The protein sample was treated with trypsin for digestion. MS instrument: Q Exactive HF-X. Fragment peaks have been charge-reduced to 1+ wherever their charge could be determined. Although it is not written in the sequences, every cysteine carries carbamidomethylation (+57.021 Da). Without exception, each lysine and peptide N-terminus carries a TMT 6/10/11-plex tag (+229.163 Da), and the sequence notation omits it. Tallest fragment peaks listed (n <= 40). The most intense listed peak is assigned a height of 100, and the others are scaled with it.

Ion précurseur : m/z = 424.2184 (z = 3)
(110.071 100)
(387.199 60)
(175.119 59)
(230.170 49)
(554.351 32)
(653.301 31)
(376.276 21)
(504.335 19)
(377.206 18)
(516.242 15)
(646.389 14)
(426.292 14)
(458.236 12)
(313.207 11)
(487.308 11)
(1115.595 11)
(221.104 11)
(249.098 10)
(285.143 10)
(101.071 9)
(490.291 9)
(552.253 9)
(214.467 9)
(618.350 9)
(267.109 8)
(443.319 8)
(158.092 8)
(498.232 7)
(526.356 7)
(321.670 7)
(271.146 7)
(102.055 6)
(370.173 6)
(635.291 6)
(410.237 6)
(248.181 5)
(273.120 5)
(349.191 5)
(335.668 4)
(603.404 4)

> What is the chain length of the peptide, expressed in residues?
8 amino acid residues.

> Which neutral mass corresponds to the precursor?
1269.633 Da, calculated as (m/z − 1.00728) × 3.

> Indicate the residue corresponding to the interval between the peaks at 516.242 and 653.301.
That is a gap of 137.059, so it matches histidine (H) (residue mass 137.059).

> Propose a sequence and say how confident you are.
M(ox)LQHEPDR
P(correct): 99%

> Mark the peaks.
101.071 Q immonium, 102.055 E immonium, 110.071 H immonium, 158.092 y1-NH3, 175.119 y1, 230.170 intact tag, 249.098 internal HE-H2O, 267.109 internal HE, 273.120 y2-NH3, 370.173 y3-NH3, 377.206 b1, 387.199 y3, 426.292 b2-CH4SO, 490.291 b2, 498.232 y4-H2O, 516.242 y4, 554.351 b3-CH4SO, 618.350 b3, 635.291 y5-H2O, 653.301 y5

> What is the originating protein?
Protein pelota homolog (PELO, Q9BRX2), residues 284 to 291.

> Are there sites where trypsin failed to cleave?
None.